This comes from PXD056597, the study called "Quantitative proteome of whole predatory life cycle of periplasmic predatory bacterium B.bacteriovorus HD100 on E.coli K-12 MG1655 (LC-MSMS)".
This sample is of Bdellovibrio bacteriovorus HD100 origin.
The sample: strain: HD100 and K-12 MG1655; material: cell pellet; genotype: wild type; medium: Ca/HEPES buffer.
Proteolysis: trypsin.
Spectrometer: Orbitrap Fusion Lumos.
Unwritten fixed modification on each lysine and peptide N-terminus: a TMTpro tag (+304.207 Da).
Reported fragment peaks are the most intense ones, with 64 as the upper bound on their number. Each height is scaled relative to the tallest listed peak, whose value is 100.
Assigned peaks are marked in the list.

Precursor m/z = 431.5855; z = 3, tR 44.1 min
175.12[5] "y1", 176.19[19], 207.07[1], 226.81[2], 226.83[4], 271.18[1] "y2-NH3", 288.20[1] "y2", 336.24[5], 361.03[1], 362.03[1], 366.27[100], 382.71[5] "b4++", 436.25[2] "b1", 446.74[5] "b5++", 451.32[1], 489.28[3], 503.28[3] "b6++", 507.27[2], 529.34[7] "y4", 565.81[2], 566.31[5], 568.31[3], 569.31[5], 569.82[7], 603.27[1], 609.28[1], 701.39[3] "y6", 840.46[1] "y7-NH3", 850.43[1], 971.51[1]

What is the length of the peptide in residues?
The peptide has 8 residues.

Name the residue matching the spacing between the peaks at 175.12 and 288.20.
The distance between the peaks is 113.08, which fits the residue mass of leucine or isoleucine (L/I), 113.08.

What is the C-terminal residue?
Arginine, written R.

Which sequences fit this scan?
MRGDQLIR (prob. 99%)

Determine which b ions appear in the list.
b1, b4, b5 and b6.

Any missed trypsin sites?
It contains 1, located after R2.